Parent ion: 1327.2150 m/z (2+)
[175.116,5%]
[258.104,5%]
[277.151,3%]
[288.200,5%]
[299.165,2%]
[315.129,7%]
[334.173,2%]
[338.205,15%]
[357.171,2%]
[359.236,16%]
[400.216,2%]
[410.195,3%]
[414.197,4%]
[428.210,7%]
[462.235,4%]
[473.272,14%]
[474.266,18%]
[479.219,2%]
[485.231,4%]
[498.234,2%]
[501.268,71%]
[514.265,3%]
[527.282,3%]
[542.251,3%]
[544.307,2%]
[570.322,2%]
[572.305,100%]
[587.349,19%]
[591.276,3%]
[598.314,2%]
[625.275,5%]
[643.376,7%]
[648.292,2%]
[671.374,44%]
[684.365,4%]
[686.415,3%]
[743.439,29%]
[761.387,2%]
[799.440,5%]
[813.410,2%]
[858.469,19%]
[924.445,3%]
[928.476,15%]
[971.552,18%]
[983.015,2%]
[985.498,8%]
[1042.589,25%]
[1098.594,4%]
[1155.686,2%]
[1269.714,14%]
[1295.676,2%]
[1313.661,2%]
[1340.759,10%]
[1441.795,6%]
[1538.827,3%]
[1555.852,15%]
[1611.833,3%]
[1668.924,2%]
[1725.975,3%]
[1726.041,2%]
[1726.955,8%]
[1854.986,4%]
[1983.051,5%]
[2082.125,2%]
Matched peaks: {"y1 +R": 175.116, "y2 +I": 288.200, "y3 +A": 359.236, "y4 +D": 474.266, "y5 +L": 587.349, "y6 +V": 686.415, "y7 +G": 743.439, "y8 +D": 858.469, "y9 +L": 971.552, "y10 +A": 1042.589, "y11 +L": 1155.686, "y12 +N": 1269.714, "y13 +A": 1340.759, "y14 +T": 1441.795, "y15 +N": 1555.852, "y16 +I": 1668.924, "y17 +G": 1725.975, "y18 +E": 1854.986, "y19 +Q": 1983.051, "y20 +V": 2082.125, "b3 +[-17.0265]-QLL": 338.205, "b4 +Y": 501.268, "b5 +A": 572.305, "b6 +V": 671.374, "b7 +Q": 799.440, "b8 +E": 928.476, "b9 +G": 985.498, "b10 +I": 1098.594, "b12 +NT": 1313.661, "b15 +ANL": 1611.833, "y5-NH3": 570.322, "y15-NH3": 1538.827, "y19-H2O^2+": 983.015, "b12-H2O": 1295.676, "a4": 473.272, "a6": 643.376, "internal QEG": 315.129, "internal YAV": 334.173, "internal INTA": 400.216, "internal VQEG": 414.197, "internal AVQE": 428.210, "internal YAVQ": 462.235}
Likeliest peptide: [-17.0265]-QLLYAVQEGINTANLALDGVLDAIR
Posterior probability: 0.99
Chemical formula: C118H193N31O38 | Theoretical neutral mass: 2652.4123 Da | Explained intensity: 89% | Bonds covered: 22 of 24 | Protein: Phage particle protein (gp38, A9J7C7) | Observed mass: 2652.415 Da

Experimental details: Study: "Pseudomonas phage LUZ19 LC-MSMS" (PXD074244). Sample species: Pseudomonas phage LUZ19. For digestion, trypsin was used. The instrument used was impact II.